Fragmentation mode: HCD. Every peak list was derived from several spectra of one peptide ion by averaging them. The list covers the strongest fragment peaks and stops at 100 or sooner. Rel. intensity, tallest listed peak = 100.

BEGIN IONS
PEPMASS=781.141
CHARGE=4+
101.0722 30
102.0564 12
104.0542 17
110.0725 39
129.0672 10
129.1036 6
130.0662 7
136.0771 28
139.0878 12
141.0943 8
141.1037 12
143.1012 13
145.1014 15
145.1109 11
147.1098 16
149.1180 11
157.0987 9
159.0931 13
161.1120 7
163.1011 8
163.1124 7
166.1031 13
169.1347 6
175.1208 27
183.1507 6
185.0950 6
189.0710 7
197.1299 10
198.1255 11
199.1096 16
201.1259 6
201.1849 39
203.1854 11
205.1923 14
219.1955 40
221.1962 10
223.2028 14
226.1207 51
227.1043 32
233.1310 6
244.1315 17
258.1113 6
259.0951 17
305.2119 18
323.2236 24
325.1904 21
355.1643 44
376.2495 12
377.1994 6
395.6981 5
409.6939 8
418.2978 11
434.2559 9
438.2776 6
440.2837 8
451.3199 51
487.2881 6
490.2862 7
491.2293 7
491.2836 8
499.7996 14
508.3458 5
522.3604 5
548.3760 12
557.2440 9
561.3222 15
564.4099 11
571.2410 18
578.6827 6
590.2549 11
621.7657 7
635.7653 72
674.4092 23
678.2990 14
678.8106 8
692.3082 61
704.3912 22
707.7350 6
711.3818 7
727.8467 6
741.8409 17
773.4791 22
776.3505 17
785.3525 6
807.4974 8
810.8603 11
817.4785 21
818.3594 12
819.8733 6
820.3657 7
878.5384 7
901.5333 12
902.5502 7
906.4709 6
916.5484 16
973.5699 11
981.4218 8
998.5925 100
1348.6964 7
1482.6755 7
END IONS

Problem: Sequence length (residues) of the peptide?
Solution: A total of 24 residues.

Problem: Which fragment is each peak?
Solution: 175.1208 [y1] | 377.1994 [y3] | 490.2862 [y4] | 561.3222 [y5] | 674.4092 [y6] | 773.4791 [y7] | 901.5333 [y8] | 998.5925 [y9] | 499.7996 [y9(2+)] | 434.2559 [b1] | 409.6939 [b4(2+)] | 491.2293 [b5(2+)] | 571.2410 [b6(2+)] | 635.7653 [b7(2+)] | 692.3082 [b8(2+)] | 1482.6755 [b9] | 741.8409 [b9(2+)] | 785.3525 [b10(2+)] | 491.2836 [y9-NH3(2+)] | 776.3505 [b10-H2O(2+)] | 819.8733 [b11-H2O(2+)] | 325.1904 [internal PQV] | 355.1643 [internal PEQ] | 438.2776 [internal IPQV] | 101.0722 [Q immonium] | 102.0564 [E immonium] | 104.0542 [M immonium] | 110.0725 [H immonium] | 136.0771 [Y immonium] | 305.2119 [whole tag] | 820.3657 [b11-H2O(2+) isotope] | 902.5502 [y8 isotope]

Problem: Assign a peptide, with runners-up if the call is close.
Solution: (+304.21)-EC(+57.02)SHYC(+57.02)ELVSSPEQIPQVLAIAMR
Assignment confidence: 0.99

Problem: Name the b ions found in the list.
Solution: b1, b4, b5, b6, b7, b8, b9 and b10.

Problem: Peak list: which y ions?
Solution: y1, y3, y4, y5, y6, y7, y8 and y9.

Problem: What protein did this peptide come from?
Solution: Pyruvate dehydrogenase [ubiquinone] (poxB, P07003), residues 123 to 146.

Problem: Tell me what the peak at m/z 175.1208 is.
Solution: m/z 175.1208 is y1: the last residue (R), charge 1+.